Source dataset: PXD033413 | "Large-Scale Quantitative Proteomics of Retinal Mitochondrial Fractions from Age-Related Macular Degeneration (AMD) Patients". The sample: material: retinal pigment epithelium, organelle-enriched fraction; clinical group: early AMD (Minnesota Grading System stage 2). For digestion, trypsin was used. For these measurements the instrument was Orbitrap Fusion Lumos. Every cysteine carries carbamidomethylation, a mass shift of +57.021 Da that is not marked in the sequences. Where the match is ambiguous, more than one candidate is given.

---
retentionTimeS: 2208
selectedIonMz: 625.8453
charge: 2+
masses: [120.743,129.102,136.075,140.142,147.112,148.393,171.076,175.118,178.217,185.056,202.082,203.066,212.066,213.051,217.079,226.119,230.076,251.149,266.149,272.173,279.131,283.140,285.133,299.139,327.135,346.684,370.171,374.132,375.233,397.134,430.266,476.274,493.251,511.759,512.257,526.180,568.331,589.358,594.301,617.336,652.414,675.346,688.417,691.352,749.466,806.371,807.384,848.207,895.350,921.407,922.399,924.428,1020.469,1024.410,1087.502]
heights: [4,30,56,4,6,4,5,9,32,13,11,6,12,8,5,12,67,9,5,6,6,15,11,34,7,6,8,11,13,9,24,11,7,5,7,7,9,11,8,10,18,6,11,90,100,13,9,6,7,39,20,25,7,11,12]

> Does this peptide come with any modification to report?
No modifications to list.

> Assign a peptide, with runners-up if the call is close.
1) DSGNKPPGLLPR | 0.99

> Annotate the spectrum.
y1 175.118
b2-H2O 185.056
b2 203.066
y2 272.173
b4 374.132
y7++ 375.233
y11++ 568.331
parent-NH3++ 617.336
y6 652.414
y7 749.466
Probable co-eluting peptide: DNVDDPTGNFR, charge 2, m/z 625.27; its peaks: b2 230.076, y4 493.251, y5 594.301, y6 691.352, y8 921.407, y9 1020.469